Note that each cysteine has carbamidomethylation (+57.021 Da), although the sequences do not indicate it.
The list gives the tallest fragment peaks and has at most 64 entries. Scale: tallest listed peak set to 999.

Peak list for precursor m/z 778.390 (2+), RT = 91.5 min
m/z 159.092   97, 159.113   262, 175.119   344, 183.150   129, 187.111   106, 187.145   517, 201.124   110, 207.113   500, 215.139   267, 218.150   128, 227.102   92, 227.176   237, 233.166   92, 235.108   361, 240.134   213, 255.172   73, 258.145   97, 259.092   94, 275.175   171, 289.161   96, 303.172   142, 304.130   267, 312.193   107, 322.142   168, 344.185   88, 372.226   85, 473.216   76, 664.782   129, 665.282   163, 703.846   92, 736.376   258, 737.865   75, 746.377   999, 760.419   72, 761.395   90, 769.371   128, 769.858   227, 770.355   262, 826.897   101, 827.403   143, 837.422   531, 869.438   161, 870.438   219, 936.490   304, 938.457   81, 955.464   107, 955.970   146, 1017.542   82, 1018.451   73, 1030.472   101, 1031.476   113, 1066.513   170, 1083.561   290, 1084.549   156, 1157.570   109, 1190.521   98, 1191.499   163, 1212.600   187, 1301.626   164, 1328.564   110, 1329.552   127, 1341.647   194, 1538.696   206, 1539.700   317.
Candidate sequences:
- TLEEFVTGQFTQR, 99%
Calculated mass: 1554.7678 Da | Intensity explained: 28% | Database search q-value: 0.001 | Source protein: Venom dipeptidyl peptidase 4 (100270778, A0A8R2R648) | Location: 867-879 | Termini: one end was not made by the enzyme | Order taken from the database: T1-L2, G8-Q12
Peak annotations: y1+ at 175.119, y6+ at 736.376, y7+ at 837.422, y8+ at 936.490, y9+ at 1083.561, y10+ at 1212.600, y11+ at 1341.647, b2+ at 215.139, b3+ at 344.185, a2+ at 187.145, internal-VTG-H2O at 240.134, internal-VTG at 258.145

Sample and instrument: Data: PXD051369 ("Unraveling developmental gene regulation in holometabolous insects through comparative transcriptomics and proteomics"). The sample derives from Bombyx mori. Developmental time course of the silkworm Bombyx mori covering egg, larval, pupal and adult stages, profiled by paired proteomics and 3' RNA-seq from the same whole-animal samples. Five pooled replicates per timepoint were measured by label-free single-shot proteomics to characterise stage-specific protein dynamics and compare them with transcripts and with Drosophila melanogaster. Experimental condition: material: whole animal; time: pupa, day 3 post-pupation; stage: pupa. Digestion enzyme: trypsin. Measured on Orbitrap Exploris 480 (HCD).